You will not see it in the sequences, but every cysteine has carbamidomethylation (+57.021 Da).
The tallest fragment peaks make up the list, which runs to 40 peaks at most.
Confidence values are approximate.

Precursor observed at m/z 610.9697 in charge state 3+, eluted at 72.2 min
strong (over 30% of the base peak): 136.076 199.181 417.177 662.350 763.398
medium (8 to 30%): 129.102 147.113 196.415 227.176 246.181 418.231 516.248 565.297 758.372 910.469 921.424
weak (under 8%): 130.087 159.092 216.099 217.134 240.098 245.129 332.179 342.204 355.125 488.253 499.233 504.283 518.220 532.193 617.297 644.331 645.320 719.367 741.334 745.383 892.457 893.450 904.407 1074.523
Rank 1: LLDSSQNYFTPFGDVK
Match confidence: 99%
Mods: none; Formula: C84H123N19O27; Calculated monoisotopic mass: 1829.8836 Da; Precursor mass error: +2.0 ppm; Share of listed intensity explained: 91%; Bonds covered: 11 of 15; Species: Sordaria macrospora; Observed mass: 1829.887 Da; Residues whose order the peaks leave open: S4-Q6, G13-D14
Assigned peaks:
662.350	y6
136.076	Y immonium
417.177	internal SSQN
199.181	a2
763.398	y7
910.469	y8
246.181	y2
758.372	b7
227.176	b2
921.424	b8
147.113	y1
565.297	y5
129.102	y1-H2O
418.231	y4
516.248	internal PFGDV
644.331	b6
217.134	internal PF-CO
893.450	y8-NH3
745.383	y7-H2O
892.457	y8-H2O
130.087	y1-NH3
741.334	b7-NH3
904.407	b8-NH3
245.129	internal PF
216.099	internal SQ
342.204	b3
645.320	y6-NH3

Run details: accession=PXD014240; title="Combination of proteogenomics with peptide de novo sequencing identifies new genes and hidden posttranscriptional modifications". In terms of species, the sample is from Sordaria macrospora. Experimental condition: strain: R19027 (wild type); genotype: wild type; genome: PRJNA391581; material: mycelium; time: 7 days; medium: BMM liquid medium; method: trypsin digestion, pH 8. Digestion protease: trypsin.